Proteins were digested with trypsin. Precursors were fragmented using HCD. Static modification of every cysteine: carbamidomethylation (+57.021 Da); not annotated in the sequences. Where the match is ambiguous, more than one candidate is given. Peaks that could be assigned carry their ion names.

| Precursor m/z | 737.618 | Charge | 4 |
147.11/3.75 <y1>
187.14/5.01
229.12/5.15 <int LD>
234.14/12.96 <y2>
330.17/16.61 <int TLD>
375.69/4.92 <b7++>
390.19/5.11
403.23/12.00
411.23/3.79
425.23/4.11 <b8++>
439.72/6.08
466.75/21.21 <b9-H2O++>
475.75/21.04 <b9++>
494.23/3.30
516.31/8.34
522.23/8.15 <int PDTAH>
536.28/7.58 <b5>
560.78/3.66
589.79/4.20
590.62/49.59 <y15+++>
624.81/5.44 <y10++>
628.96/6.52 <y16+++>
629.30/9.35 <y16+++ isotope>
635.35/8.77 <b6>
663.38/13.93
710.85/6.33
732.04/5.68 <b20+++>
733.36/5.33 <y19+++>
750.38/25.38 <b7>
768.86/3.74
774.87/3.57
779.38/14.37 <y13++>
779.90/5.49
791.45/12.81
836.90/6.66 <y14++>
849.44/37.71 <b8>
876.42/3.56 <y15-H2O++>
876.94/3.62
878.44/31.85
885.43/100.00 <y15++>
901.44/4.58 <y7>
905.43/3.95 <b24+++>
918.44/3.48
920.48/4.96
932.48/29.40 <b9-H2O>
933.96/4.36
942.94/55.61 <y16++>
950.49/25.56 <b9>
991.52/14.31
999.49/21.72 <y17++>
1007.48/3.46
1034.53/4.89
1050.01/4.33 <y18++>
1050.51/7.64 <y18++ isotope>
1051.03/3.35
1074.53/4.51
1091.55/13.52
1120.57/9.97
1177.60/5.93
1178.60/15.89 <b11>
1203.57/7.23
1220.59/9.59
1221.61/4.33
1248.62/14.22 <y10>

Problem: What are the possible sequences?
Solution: (ac)-ATLHAVDVTLDPDTAHPHLFLYEDSK
Posterior probability: 0.99

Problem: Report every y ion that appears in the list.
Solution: y1, y2, y7, y10, y13, y14, y15, y16, y17, y18 and y19.